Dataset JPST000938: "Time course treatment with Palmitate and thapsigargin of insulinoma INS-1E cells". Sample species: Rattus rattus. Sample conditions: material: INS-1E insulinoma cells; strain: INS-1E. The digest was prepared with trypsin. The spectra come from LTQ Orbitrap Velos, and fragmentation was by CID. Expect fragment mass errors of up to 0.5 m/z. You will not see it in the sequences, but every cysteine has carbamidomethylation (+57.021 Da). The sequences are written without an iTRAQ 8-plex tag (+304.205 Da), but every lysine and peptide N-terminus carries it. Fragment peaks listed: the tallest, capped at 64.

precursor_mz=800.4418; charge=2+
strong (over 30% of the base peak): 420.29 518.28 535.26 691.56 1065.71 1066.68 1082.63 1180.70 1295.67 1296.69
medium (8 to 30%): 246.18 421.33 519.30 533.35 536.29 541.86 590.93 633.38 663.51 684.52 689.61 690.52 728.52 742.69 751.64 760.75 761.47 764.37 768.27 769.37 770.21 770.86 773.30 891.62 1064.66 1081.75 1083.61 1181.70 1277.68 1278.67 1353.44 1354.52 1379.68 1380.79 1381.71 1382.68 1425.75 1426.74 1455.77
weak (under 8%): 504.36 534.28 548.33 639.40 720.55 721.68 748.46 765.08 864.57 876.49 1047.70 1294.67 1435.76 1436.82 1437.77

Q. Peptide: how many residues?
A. It has 8 residues.

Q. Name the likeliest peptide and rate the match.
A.
1. DDKDTIER	0.99

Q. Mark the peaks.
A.
420.29 b1
421.33 b1 iso1
518.28 y4
519.30 y4 iso1
535.26 b2
536.29 b2 iso1
541.86 b4++
590.93 y7++
633.38 y5
1047.70 y6-H2O
1064.66 b4-H2O
1065.71 y6
1066.68 y6 iso1
1082.63 b4
1083.61 b4 iso1
1180.70 y7
1181.70 y7 iso1
1425.75 b7
1426.74 b7 iso1